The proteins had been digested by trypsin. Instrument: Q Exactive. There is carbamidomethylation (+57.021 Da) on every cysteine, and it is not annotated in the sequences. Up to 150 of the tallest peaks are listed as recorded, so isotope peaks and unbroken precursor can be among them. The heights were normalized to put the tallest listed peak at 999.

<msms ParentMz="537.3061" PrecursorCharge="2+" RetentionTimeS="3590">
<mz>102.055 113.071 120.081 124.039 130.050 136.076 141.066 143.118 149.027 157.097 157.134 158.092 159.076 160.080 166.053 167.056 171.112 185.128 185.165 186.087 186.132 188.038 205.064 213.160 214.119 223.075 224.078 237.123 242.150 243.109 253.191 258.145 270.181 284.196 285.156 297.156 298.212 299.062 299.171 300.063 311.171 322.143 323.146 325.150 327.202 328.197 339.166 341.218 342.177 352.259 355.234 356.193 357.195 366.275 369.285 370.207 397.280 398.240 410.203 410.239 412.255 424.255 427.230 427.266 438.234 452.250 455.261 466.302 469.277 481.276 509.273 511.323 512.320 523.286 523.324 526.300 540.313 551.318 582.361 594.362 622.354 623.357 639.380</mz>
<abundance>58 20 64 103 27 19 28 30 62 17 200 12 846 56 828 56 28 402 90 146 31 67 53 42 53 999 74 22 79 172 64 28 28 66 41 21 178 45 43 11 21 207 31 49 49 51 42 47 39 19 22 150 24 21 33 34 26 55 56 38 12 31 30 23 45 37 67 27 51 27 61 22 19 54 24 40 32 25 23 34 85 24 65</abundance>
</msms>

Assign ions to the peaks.
y1	166.053
y2	223.075
y3	322.143
b2	185.128
b3	298.212
b4	397.280
b5	511.323
b6	582.361
b7	639.380
y1-CH4SO	102.055
y2-CH4SO	159.076
y2-H2O	205.064
y3-CH4SO	258.145
b7-NH3	622.354
a2	157.134
a4	369.285
int. GI-CO	143.118
int. VG	157.097
int. NA-CO	158.092
int. GI	171.112
int. LV-CO	185.165
int. NA	186.087
int. LV	213.160
int. VN	214.119
int. AGI	242.150
int. NAG	243.109
int. GIV	270.181
int. ALV	284.196
int. VNA	285.156
int. LVN	327.202
int. AGIV	341.218
int. VNAG	342.177
int. NAGI	356.193
int. ALVN	398.240
y2-CH4SO 13C	160.080
y1 13C	167.056
b2 13C	186.132
y2 13C	224.078
y3 13C	323.146
int. NAGI 13C	357.195
b7-NH3 13C	623.357

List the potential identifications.
IALVNAGIVGM(ox)
ID confidence: 99%
Other candidates: -

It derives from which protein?
Nitrogen regulatory protein P-II (glnB, P0A3F4), residues 18 to 28.

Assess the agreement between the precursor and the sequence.
Against the calculated m/z of 537.3048, the error is +2.4 ppm.

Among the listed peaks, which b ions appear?
b2, b3, b4, b5, b6 and b7.